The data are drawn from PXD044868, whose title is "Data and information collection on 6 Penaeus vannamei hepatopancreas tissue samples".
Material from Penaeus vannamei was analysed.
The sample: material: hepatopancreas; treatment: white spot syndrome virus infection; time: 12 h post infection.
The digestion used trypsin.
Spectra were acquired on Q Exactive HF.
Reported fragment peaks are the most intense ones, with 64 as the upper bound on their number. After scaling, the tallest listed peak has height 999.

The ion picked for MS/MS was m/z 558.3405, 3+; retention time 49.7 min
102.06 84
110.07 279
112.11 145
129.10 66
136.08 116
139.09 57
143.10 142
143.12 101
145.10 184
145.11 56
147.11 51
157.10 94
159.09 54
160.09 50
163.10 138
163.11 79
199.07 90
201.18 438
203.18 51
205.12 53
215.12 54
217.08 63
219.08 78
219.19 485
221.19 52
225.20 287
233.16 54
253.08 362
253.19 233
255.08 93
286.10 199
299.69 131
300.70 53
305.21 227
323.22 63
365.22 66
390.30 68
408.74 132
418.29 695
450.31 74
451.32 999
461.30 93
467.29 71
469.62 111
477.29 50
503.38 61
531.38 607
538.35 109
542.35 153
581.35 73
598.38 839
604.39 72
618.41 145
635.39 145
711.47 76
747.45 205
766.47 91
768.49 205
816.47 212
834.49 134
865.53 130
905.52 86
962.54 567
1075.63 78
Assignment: (itraq8)-LISESAGLFK(itraq8)
Match confidence: 99%
Modifications: an iTRAQ 8-plex tag on the N-terminus and an iTRAQ 8-plex tag on K10
Formula: C63[13C]14H129N17[15N]2O21
Calculated monoisotopic mass: 1672.0021 Da
Precursor mass error: -1.4 ppm
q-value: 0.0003
Protein match: 3-dehydrosphinganine reductase (C7M84_003948, A0A3R7QTC3)
Protein positions: 208-217
Species: Penaeus vannamei
Measured neutral mass: 1672.000 Da
Order not shown by the fragments: none
Ion assignments:
102.06 84 imm E
110.07 279 unknown
112.11 145 unknown
129.10 66 unknown
136.08 116 unknown
139.09 57 unknown
143.10 142 unknown
143.12 101 unknown
145.10 184 unknown
145.11 56 unknown
147.11 51 unknown
157.10 94 unknown
159.09 54 unknown
160.09 50 unknown
163.10 138 unknown
163.11 79 unknown
199.07 90 int(SE-H2O)
201.18 438 unknown
203.18 51 unknown
205.12 53 unknown
215.12 54 unknown
217.08 63 int(SE)
219.08 78 unknown
219.19 485 unknown
221.19 52 unknown
225.20 287 unknown
233.16 54 unknown
253.08 362 unknown
253.19 233 unknown
255.08 93 unknown
286.10 199 unknown
299.69 131 y2^2
300.70 53 unknown
305.21 227 intact tag
323.22 63 unknown
365.22 66 unknown
390.30 68 a1
408.74 132 unknown
418.29 695 b1
450.31 74 unknown
451.32 999 y1
461.30 93 unknown
467.29 71 unknown
469.62 111 unknown
477.29 50 unknown
503.38 61 a2
531.38 607 b2
538.35 109 unknown
542.35 153 unknown
581.35 73 y2-NH3
598.38 839 y2
604.39 72 unknown
618.41 145 b3
635.39 145 unknown
711.47 76 y3
747.45 205 b4
766.47 91 unknown
768.49 205 y4
816.47 212 b5-H2O
834.49 134 b5
865.53 130 unknown
905.52 86 b6
962.54 567 b7
1075.63 78 b8